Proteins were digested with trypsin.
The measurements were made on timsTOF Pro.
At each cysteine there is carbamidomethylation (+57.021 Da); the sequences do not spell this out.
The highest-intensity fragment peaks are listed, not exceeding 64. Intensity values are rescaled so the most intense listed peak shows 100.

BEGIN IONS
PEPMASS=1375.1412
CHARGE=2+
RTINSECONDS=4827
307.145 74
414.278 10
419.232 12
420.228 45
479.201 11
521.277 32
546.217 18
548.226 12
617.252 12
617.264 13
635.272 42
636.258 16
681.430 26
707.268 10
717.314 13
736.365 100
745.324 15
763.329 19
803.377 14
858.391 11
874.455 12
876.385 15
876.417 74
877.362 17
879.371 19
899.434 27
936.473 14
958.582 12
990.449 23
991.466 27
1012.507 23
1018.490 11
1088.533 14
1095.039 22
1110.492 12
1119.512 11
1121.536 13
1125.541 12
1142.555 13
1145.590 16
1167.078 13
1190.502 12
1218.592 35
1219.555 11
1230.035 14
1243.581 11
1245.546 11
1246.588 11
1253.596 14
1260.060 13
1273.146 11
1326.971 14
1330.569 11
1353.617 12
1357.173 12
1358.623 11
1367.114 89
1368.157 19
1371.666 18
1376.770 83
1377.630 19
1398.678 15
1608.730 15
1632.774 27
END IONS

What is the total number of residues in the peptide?
23 residues in total.

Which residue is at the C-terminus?
Lysine, symbol K.

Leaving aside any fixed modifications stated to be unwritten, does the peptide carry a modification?
None to report.

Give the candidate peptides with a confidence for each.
{"DEATFAQINQAYQQELYNTTICK": "99%"}

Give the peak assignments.
736.365 is y6; 876.417 is b8; 307.145 is y2; 420.228 is y3; 635.272 is b6; 521.277 is y4; 899.434 is y7; 1012.507 is y8; 990.449 is b9; 763.329 is b7; 546.217 is b5-H2O; 1608.730 is b14; 745.324 is b7-H2O; 1167.078 is y19++; 617.252 is b6-H2O; 858.391 is b8-H2O

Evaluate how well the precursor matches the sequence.
The calculated m/z equals 1375.1423; accordingly, the error equals -0.8 ppm.

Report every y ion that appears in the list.
y2, y3, y4, y6, y7, y8 and y19.

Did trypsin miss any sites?
Missed sites: 0.

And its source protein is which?
Uncharacterized protein (EDS130_LOCUS35709, A0A815KTY2, Adineta ricciae), residues 629 to 651; number of other genes with the same peptide: 1.